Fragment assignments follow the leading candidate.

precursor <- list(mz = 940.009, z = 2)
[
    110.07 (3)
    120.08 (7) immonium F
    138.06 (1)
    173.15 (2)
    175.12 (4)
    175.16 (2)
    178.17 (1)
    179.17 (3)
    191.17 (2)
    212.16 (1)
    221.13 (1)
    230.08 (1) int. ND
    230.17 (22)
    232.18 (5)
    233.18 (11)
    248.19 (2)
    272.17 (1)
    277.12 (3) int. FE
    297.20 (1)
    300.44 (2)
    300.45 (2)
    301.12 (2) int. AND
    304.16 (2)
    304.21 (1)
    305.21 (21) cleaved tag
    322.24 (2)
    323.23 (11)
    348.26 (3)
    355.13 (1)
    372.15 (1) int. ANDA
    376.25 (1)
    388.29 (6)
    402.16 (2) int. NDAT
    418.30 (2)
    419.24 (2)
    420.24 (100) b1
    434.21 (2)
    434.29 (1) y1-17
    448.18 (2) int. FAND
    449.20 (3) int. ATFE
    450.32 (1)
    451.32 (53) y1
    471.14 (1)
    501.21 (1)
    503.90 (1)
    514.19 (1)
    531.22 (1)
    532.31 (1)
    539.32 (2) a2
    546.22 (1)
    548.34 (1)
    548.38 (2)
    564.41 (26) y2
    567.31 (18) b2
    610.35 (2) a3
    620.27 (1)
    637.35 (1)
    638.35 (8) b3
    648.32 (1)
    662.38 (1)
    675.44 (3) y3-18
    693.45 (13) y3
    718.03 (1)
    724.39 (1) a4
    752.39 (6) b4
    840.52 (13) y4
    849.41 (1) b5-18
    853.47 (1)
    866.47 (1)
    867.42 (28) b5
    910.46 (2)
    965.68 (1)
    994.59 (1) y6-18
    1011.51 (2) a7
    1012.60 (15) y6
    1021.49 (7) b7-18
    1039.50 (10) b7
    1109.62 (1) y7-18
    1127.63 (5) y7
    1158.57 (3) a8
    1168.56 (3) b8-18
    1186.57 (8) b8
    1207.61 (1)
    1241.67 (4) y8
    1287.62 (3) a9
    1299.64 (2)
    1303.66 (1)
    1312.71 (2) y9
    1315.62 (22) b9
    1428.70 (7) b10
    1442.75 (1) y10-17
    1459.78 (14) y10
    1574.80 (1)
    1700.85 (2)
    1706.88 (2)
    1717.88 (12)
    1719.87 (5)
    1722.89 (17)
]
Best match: [TMTpro]-N[Deamidated]FANDATFEIK[TMTpro] (99%)
Modified residues: a TMTpro tag on the N-terminus, deamidation on N1 and a TMTpro tag on K11 | Chemical formula: C73[13C]14H133N15[15N]4O26 | Intensity explained: 72% | Source protein: Pyruvate dehydrogenase E1 component subunit alpha, somatic form, mitochondrial (PDHA1, P08559) | Residues: 29-39 | Protein's organism: Homo sapiens | Neutral mass: 1878.003 Da

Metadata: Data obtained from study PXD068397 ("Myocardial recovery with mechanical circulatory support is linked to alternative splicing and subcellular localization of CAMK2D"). Sample origin: Homo sapiens. Digest: trypsin. Note that the instrument was Q Exactive HF-X. Multiply charged fragments may be listed at their singly charged m/z, since the data were charge-deconvoluted.